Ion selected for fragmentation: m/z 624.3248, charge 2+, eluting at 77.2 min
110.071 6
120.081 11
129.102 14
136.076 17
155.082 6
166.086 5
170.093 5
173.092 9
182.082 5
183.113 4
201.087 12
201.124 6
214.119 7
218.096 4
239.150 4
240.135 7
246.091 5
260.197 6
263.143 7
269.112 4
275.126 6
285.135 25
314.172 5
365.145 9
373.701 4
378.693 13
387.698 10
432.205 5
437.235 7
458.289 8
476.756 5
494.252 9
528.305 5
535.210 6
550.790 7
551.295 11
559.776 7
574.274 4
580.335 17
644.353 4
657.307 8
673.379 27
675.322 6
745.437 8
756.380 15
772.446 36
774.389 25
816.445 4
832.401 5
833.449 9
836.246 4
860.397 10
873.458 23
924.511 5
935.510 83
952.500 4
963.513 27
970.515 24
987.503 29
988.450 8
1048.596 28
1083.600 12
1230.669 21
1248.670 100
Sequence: FHFEEGIQKL 90%
Mods: none; Molecular formula: C59H86N14O16; Mass error: +0.3 ppm; Share of listed intensity explained: 14%; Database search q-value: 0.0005; Organism: Homo sapiens; Observed mass: 1246.635 Da; Residues whose order the peaks leave open: E4-I7, K9-L10
Peak assignments: 260.20 = y2; 816.45 = y7; 963.51 = y8; 550.79 = y9^2; 285.14 = b2; 432.21 = b3; 860.40 = b7; 988.45 = b8; 832.40 = a7; 110.07 = Imm-H; 120.08 = Imm-F
Probable co-eluting peptide: EAIYVTRHLF, 2+, precursor 624.84. Ions: 166.09 = y1; 201.09 = b2; 314.17 = b3; 673.38 = y5; 772.45 = y6; 833.45 = b7; 935.51 = y7; 970.52 = b8; 1048.60 = y8; 1083.60 = b9

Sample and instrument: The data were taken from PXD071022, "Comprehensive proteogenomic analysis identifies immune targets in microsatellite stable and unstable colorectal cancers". Species sampled: Homo sapiens. No protease digestion was performed before the peptides were measured. Acquisition was done on Orbitrap Ascend.